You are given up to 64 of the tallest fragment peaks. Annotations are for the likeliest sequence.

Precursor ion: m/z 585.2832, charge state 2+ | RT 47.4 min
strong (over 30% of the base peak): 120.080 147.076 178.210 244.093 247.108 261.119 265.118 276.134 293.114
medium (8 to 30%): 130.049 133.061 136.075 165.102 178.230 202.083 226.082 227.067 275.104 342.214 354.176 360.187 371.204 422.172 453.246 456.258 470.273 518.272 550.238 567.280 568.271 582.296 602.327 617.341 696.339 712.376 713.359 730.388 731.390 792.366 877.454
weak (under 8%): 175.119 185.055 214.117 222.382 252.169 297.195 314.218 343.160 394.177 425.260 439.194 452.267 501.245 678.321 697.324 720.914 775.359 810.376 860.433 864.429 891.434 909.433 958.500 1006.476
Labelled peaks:
m/z 265.118: a2
m/z 120.080: imm. F
m/z 147.076: y1
m/z 261.119: y2
m/z 244.093: y2-NH3
m/z 293.114: b2
m/z 276.134: internal FQ
m/z 130.049: y1-NH3
m/z 617.341: internal FQK(+114.04)V
m/z 342.214: internal K(+114.04)V
m/z 602.327: y4
m/z 518.272: internal FQK(+114.04)
m/z 422.172: b3-H2O
m/z 713.359: y5-NH3
m/z 877.454: y6
m/z 792.366: b5-H2O
m/z 136.075: imm. Y
m/z 470.273: internal QK(+114.04)V
m/z 456.258: internal K(+114.04)VN
m/z 730.388: y5
m/z 275.104: b2-H2O
m/z 371.204: internal QK(+114.04)
m/z 360.187: y3
m/z 860.433: y6-NH3
m/z 314.218: internal K(+114.04)V-CO
m/z 439.194: internal YFQ
m/z 891.434: b6-H2O
m/z 1006.476: b7-NH3
m/z 810.376: b5
m/z 214.117: internal VN
m/z 343.160: y3-NH3
Best hit: EYFQK(+114.04)VNQ (prob. 99%)
Chemical formula: C52H76N14O17 | Mass error: +0.5 ppm | Share of listed intensity explained: 68% | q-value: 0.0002 | Protein match: Thioredoxin-dependent peroxide reductase, mitochondrial (PRDX3, P30048) | Order taken from the database: E1-Y2

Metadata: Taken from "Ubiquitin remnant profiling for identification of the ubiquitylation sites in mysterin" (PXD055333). Biological source: Homo sapiens. The sample: strain: HEK293T; material: cells; extract: K-ε-GG ubiquitin remnant peptide enrichment. Cleaved with trypsin. Precursors were fragmented using HCD; instrument: Orbitrap Fusion Lumos.